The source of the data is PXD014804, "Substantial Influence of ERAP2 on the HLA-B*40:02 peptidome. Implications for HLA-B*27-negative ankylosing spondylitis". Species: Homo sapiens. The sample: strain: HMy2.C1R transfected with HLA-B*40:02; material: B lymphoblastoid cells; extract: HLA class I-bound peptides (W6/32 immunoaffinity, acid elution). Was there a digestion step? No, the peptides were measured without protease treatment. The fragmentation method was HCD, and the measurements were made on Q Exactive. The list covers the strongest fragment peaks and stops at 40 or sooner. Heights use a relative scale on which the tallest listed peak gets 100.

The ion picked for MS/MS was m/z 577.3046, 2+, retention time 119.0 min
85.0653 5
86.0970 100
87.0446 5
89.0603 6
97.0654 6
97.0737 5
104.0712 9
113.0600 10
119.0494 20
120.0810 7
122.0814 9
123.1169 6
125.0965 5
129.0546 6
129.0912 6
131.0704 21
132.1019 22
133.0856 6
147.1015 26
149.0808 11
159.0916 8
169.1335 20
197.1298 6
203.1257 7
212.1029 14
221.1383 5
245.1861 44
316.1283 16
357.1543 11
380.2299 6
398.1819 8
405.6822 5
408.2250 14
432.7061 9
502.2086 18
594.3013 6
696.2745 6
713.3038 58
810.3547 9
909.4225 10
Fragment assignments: 132.1019 [y1]; 245.1861 [y2]; 316.1283 [b2]; 502.2086 [b3]; 713.3038 [b5]; 810.3547 [b6]; 909.4225 [b7]; 696.2745 [b5-NH3]; 169.1335 [int PV-CO]; 197.1298 [int PV]; 212.1029 [int PN]; 398.1819 [int WPN]; 408.2250 [int PNPV]; 86.0970 [immonium L/I]; 159.0916 [immonium W]
Leading candidate: WEWPNPVLL
Confidence: confident
Formula: C58H80N12O13
Precursor error: -1.8 ppm
Intensity explained: 62%
Backbone bonds with an ion: 6 of 8
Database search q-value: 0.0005
Neutral mass: 1152.595 Da
Order taken from the database: W1-E2, P4-N5